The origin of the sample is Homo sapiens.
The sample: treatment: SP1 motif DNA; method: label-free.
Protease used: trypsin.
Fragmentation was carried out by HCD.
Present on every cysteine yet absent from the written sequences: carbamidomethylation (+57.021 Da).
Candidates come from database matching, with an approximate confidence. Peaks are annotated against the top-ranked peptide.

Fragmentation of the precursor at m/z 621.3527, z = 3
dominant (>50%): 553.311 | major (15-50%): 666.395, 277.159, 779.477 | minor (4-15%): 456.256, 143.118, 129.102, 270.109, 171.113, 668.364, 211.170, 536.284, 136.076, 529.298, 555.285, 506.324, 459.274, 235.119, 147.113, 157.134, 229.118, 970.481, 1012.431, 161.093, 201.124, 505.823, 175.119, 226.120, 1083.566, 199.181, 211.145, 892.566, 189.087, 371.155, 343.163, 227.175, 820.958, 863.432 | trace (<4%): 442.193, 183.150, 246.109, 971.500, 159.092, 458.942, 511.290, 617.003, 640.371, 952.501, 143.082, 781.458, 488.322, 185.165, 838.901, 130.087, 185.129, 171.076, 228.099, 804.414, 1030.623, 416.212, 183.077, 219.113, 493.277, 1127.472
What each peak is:
- y5, 553.31
- y6, 666.40
- y5^2+, 277.16
- y7, 779.48
- y4, 456.26
- a2, 143.12
- internal PGD, 270.11
- b2, 171.11
- y5-17, 536.28
- b6, 529.30
- internal AL-28, 157.13
- b11, 970.48
- internal TS-28, 161.09
- internal VT, 201.12
- y1, 175.12
- b12, 1083.57
- internal LL-28, 199.18
- internal LP, 211.15
- y8, 892.57
- internal TS, 189.09
- internal PGDT, 371.16
- internal LL, 227.18
- internal PGDTA, 442.19
- internal LP-28, 183.15
- internal TSG, 246.11
- b6-18, 511.29
- internal AL, 185.13
- internal TS-18, 171.08
- internal TSG-18, 228.10
- b5, 416.21
Likeliest peptide: AVTSGLPGDTALLLPPSPR
Estimated probability: 99%
Chemical formula: C83H140N22O26 | From protein: BCL-6 corepressor (BCOR, Q6W2J9) | Position in protein: 320-338 | Protein's organism: Homo sapiens